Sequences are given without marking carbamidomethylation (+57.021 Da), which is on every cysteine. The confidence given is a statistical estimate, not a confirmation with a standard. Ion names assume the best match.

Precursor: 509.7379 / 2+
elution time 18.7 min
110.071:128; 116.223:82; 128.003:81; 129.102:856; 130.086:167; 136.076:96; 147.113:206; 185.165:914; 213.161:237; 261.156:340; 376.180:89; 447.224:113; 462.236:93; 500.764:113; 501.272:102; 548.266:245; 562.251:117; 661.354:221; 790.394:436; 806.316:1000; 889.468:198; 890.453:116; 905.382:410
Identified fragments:
129.10 y1-H2O
130.09 y1-NH3
147.11 y1
185.17 a2
213.16 b2
261.16 y2
376.18 y3
447.22 y4
562.25 y5
806.32 y7
905.38 y8
Putative peptide: IVDEDADNK
Probability correct: 99%
Mods: none; Precursor mass error: -0.2 ppm; Share of listed intensity explained: 70%; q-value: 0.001

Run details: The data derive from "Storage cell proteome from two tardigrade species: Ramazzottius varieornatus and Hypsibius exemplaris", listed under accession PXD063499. Organisms in this study: Ramazzottius varieornatus and Hypsibius exemplaris. Recorded for this sample: material: storage cells; treatment: starved 48 h. Proteins were cut into peptides with trypsin. Acquisition: HCD on Orbitrap Exploris 480.